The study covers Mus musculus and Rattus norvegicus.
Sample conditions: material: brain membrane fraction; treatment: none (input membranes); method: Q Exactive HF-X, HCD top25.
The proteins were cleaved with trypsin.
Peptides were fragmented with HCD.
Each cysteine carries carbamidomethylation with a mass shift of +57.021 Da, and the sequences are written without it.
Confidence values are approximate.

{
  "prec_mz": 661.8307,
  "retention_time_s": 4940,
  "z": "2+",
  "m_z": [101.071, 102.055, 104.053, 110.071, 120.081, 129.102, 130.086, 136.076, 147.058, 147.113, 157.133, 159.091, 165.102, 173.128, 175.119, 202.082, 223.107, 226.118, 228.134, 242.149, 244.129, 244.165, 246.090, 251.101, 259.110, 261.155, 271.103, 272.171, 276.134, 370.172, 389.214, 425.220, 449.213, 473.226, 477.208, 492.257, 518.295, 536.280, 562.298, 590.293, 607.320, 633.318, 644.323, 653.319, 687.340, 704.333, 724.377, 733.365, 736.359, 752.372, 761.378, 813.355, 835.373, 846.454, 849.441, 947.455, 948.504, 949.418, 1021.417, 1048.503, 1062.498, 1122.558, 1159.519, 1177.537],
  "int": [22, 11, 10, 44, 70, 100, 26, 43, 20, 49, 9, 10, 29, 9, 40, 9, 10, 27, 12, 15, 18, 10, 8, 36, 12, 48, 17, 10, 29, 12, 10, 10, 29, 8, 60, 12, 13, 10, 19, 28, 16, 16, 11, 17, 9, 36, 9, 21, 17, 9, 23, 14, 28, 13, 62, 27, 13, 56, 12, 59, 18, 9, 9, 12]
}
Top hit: [-17.0265]-QLDHINMNINK
Estimated confidence: 50%
Close rivals: [-17.0265]-QLDHINMNLNK [50%]
Leucine and isoleucine cannot be told apart here.
Annotated peaks, taking the likeliest candidate:
101.07 imm(Q)
104.05 imm(M)
110.07 imm(H)
129.10 y1-H2O
130.09 y1-NH3
147.11 y1
244.13 y2-NH3
261.16 y2
449.21 a4
477.21 b4
492.26 y8++
562.30 a5
590.29 b5
653.32 p-NH3++
704.33 b6
733.37 y6
835.37 b7
846.45 y7
949.42 b8
1062.50 b9
1159.52 b10-NH3